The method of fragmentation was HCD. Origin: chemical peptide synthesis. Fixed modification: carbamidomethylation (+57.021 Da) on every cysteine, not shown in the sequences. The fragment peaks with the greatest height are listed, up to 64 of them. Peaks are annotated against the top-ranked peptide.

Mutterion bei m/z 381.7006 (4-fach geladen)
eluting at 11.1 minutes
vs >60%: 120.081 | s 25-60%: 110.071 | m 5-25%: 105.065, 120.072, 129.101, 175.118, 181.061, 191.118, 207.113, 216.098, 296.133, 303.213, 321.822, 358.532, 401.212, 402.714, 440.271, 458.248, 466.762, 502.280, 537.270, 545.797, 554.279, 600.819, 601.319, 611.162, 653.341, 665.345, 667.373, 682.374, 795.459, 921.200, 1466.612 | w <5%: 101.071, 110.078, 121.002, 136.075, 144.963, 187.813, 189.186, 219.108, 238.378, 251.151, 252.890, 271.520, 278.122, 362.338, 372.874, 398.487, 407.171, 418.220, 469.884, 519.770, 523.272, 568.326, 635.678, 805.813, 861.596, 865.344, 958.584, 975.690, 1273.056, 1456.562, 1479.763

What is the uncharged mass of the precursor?
Mass (neutral) 1522.773 Da, computed as (m/z − 1.00728) × 4.

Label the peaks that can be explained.
303.213 (y2), 440.271 (y3), 568.326 (y4), 682.374 (y5), 795.459 (y6), 466.762 (y7++), 502.280 (y8++), 545.797 (y9++), 653.341 (y11++), 129.101 (y1-H2O), 665.345 (y5-NH3), 458.248 (y7-NH3++), 600.819 (y10-H2O++), 601.319 (y10-NH3++), 191.118 (a2), 216.098 (int SQ), 251.151 (int HL), 278.122 (int SAH-H2O), 296.133 (int SAH), 101.071 (imm Q), 110.071 (imm H), 120.081 (imm F)

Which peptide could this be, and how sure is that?
AFSQSAHLNQHRK
Conf.: 0.99